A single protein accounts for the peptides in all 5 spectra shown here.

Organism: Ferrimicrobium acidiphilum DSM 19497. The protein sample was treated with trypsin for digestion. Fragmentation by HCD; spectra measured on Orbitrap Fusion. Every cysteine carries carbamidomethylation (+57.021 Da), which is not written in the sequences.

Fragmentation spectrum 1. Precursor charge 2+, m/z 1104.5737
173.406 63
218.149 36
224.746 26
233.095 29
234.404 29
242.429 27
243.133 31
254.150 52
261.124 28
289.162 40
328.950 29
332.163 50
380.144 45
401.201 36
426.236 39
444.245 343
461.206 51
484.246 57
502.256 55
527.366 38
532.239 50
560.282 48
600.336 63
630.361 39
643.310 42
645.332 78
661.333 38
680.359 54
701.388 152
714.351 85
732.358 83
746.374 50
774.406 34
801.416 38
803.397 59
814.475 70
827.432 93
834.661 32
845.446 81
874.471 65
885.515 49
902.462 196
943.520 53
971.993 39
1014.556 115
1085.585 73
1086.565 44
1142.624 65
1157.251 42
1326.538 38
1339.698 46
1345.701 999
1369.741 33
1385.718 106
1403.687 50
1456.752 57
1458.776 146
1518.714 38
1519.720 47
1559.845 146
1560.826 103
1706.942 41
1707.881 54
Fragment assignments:
y2	218.149
LE internal	243.133
b3-H2O	254.150
PY internal	261.124
PYA internal	332.163
b4	401.201
y4-H2O	426.236
y4	444.245
b5-H2O	484.246
b5	502.256
PYAAE internal	532.239
y6	600.336
y7	701.388
b7-H2O	732.358
y8	814.475
b8-H2O	845.446
y9	943.520
y10	1014.556
y11	1085.585
y13	1345.701
y14	1458.776
y15	1559.845
Interpretation: ASLETFTLPYAAEITGVPEAK
Reliability: 99%
Runners-up: none in contention

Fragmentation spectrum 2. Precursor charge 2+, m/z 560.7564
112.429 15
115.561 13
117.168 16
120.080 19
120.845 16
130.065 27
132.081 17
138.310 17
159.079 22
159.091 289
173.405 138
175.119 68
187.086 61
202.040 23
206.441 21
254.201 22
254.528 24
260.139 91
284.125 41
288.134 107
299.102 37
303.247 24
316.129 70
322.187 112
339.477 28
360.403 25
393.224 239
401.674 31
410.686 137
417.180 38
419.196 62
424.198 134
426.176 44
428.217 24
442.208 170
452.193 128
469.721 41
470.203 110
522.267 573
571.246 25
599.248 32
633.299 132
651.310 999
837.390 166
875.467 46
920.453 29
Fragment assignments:
Imm-F	120.080
Imm-W	159.091
y1	175.119
TW-CO internal	260.139
b3	284.125
TW internal	288.134
WE internal	316.129
y2	322.187
y3	393.224
y6-NH3++	410.686
y6++	419.196
a4	442.208
b4-H2O	452.193
y7++	469.721
b4	470.203
y4	522.267
b5	599.248
y5-H2O	633.299
y5	651.310
y6	837.390
Interpretation: (pyro)-QATWEEAFR
Reliability: 99%
Runners-up: none in contention

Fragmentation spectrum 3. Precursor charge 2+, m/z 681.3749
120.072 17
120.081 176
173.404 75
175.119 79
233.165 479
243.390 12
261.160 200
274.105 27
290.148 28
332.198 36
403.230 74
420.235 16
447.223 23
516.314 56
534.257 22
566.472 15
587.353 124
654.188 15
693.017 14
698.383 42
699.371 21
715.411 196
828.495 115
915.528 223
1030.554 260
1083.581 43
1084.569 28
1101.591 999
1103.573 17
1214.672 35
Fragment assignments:
Imm-F	120.081
y1	175.119
a2	233.165
b2	261.160
ADS internal	274.105
y2	290.148
b3	332.198
y3	403.230
b4	447.223
y4	516.314
b5	534.257
y5	587.353
y6-NH3	698.383
y6	715.411
y7	828.495
y8	915.528
y9	1030.554
y10-H2O	1083.581
y10-NH3	1084.569
y10	1101.591
y11	1214.672
Interpretation: FIADSLQAIIDR
Reliability: 99%
Runners-up: none in contention

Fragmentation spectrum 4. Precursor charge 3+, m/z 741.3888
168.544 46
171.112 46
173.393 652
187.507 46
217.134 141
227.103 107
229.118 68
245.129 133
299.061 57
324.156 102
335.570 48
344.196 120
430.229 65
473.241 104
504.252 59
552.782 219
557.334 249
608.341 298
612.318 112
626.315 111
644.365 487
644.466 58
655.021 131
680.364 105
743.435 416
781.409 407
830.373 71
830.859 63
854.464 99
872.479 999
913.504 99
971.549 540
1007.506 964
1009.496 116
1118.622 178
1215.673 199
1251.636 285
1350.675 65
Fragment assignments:
b2	171.112
PF-CO internal	217.134
PE internal	227.103
VE internal	229.118
PF internal	245.129
PEP internal	324.156
EPFV internal	473.241
b10++	504.252
b11++	552.782
y5	557.334
y11++	608.341
b12++	626.315
y6	644.365
b7	680.364
y7	743.435
b8	781.409
y8-H2O	854.464
y8	872.479
y9	971.549
b10	1007.506
y10	1118.622
y11	1215.673
b12	1251.636
Interpretation: VAGIAHMTPEPFVEVSPELAK
Reliability: 99%
Runners-up: none in contention

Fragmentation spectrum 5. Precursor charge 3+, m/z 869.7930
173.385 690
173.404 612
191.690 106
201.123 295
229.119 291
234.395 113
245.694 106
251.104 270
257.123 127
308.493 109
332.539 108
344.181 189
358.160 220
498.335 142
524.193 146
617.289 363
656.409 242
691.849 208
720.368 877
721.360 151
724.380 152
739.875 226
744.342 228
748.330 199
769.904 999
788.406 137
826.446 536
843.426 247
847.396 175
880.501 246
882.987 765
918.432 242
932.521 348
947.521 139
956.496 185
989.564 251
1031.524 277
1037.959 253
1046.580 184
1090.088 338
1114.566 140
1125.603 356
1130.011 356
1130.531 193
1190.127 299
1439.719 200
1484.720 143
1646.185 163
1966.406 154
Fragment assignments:
a2	201.123
b2	229.119
b3	358.160
y6	656.409
y13++	691.849
y14++	720.368
b7	744.342
y15++	769.904
y16++	826.446
b8	843.426
y8	880.501
y17++	882.987
y18++	932.521
b9	956.496
y20++	1046.580
y21++	1090.088
y22++	1125.603
y23++	1190.127
y14	1439.719
Interpretation: DIEASDLVLIVGSNTAESHPVIATR
Reliability: 99%
Runners-up: none in contention

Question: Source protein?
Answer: Putative formate dehydrogenase (FEAC_13830, A0A0D8FUU6).

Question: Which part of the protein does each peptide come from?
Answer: QATWEEAFR (328-336), FIADSLQAIIDR (337-348), DIEASDLVLIVGSNTAESHPVIATR (413-437), ASLETFTLPYAAEITGVPEAK (508-528), VAGIAHMTPEPFVEVSPELAK (842-862).

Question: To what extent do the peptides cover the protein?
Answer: Sequence coverage: 88/995 residues, 9%.